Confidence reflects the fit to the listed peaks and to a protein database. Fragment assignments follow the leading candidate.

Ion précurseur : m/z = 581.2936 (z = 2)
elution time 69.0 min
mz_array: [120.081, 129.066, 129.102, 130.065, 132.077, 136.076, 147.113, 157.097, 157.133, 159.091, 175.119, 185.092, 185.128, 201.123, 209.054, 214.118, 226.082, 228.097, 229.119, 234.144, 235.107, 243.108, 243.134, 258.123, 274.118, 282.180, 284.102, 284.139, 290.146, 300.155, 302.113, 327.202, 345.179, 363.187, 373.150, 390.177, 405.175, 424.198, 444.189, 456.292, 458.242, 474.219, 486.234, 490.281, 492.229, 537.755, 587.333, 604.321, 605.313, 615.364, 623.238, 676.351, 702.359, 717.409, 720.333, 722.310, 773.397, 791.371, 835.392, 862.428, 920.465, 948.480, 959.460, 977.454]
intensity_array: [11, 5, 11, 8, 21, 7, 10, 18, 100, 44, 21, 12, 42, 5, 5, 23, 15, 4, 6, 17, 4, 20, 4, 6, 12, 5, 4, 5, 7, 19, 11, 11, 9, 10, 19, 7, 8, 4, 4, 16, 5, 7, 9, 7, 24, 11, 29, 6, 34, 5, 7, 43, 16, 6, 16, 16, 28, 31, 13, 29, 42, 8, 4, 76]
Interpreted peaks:
ion	m/z
y1-H2O	129.102
y1	147.113
a2	157.133
immonium W	159.091
b2	185.128
internal-LD-CO	201.123
internal-LD	229.119
y2	234.144
internal-IE	243.134
internal-WA	258.123
internal-DW-CO	274.118
b3	300.155
internal-DW	302.113
y3-H2O	345.179
y3	363.187
internal-DWA	373.150
a4	458.242
y4-H2O	474.219
b4	486.234
y4	492.229
y5	605.313
y6	676.351
y7	862.428
y8	977.454
Best match: ALDWAIEESK
Confidence: almost certain, 99%
PTMs: none
Chemical formula: C52H80N12O18
Calculated monoisotopic mass: 1160.5714 Da
Precursor error: +1.1 ppm
Backbone bonds with an ion: 8 of 9
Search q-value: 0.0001
Protein's organism: Marchantia polymorpha
Stretches of unproven order: A1-L2

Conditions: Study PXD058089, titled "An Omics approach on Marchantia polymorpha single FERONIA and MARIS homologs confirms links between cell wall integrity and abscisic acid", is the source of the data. The sample was sourced from Marchantia polymorpha. The digest was prepared with trypsin. These are HCD spectra acquired on Q Exactive Plus.